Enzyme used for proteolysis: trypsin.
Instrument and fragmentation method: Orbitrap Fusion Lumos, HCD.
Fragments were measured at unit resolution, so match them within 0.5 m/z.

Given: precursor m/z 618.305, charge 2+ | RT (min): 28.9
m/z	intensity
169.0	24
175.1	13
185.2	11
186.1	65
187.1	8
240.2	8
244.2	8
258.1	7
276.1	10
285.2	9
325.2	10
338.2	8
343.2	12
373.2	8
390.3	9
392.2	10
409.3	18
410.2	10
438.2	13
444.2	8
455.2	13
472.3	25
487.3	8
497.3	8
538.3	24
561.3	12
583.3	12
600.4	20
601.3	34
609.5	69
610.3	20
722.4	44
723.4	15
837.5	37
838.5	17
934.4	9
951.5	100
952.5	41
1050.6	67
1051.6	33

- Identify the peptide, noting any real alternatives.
  GQVNDLAEAYR (near certain, 99%)

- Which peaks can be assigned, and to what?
  y8 at 951.5, y9 at 1050.6, b2 at 186.1, y6 at 722.4, y8 13C at 952.5, y7 at 837.5, y9 13C at 1051.6, b2-NH3 at 169.0, y4 at 538.3, y3 at 409.3, y7 13C at 838.5, y6 13C at 723.4, y1 at 175.1, y3-NH3 at 392.2, b3 at 285.2, y8-NH3 at 934.4, b5-NH3 at 497.3, y2 at 338.2

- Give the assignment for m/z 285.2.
  Peak m/z 285.2 -> b3: the first 3 residues (GQV), charge 1+.